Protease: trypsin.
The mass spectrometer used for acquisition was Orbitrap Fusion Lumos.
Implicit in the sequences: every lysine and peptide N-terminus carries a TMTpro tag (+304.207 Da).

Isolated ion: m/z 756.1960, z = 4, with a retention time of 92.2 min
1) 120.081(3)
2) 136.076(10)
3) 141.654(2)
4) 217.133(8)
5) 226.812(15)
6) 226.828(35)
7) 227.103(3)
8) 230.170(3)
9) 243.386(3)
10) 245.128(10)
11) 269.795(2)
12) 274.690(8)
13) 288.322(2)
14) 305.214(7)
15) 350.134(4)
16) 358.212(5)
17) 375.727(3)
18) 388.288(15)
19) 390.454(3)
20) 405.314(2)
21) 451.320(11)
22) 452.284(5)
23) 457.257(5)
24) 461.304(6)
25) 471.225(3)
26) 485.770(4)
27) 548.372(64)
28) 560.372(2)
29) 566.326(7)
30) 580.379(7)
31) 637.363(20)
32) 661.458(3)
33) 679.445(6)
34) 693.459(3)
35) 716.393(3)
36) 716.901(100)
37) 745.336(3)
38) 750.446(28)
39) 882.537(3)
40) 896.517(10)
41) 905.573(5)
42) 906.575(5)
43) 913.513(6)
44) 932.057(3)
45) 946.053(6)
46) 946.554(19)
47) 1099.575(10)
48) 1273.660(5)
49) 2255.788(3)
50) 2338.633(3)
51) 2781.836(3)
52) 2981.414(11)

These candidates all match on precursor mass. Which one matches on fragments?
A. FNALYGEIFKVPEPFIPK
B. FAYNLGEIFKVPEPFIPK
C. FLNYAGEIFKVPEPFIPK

Answer: A

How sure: near certain
Peak annotations: imm. F (120.081); imm. Y (136.076); y(2)++ (274.690); whole tag (305.214); internal-YGE (350.134); internal-PFI (358.212); y(1)+ (451.320); b(1)+ (452.284); internal-PEPF (471.225); y(2)+ (548.372); b(2)+ (566.326); b(3)+ (637.363); y(3)+ (661.458); internal-FKV (679.445); internal-IFK (693.459); b(4)+ (750.446); b(10)++ (896.517); y(5)+ (905.573); y(5)+ M+1 (906.575); b(5)+ (913.513); b(11)++ (946.053); b(7)+ (1099.575)